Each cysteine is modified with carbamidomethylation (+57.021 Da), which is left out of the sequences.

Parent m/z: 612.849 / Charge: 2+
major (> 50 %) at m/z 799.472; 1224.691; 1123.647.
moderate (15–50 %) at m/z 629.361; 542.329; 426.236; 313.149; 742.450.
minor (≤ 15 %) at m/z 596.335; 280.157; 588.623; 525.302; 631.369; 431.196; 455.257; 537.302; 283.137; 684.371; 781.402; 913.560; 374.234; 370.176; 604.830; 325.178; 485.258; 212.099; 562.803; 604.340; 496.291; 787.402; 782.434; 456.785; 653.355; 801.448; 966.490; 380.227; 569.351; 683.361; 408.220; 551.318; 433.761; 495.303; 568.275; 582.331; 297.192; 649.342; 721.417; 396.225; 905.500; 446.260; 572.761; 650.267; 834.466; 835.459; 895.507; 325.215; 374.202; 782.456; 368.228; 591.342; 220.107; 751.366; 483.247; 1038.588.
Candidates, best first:
* TPNIGISPANLK (confidence 0.99)
PTMs: none | Bonds covered: 7 of 11 | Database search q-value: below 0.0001 | Source protein: Ferritin, Dps family protein (Fjoh_2320, A5FHH9) | Position in protein: 2-13 | Measured neutral mass: 1223.683 Da
Fragment assignments: 374.234 = y3+ +NLK, 542.329 = y5+ +PA, 629.361 = y6+ +S, 742.450 = y7+ +I, 799.472 = y8+ +G, 456.785 = y9++ +I, 1123.647 = y11+ +PN, 313.149 = b3+ +TPN, 426.236 = b4+ +I, 483.247 = b5+ +G, 596.335 = b6+ +I, 683.361 = b7+ +S, 525.302 = y5-NH3+, 782.434 = y8-NH3+, 895.507 = y9-NH3+, 408.220 = b4-H2O+, 604.340 = parent-NH3++, 1224.691 = parent+, 283.137 = internal PAN, 396.225 = internal PANL

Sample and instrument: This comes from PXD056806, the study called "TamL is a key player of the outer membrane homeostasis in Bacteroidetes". Taxon: Flavobacterium johnsoniae. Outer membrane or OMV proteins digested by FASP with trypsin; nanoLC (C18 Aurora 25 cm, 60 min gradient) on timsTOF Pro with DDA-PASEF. The sample: medium: CYE medium. Proteolysis: trypsin. Spectra were acquired on timsTOF Pro.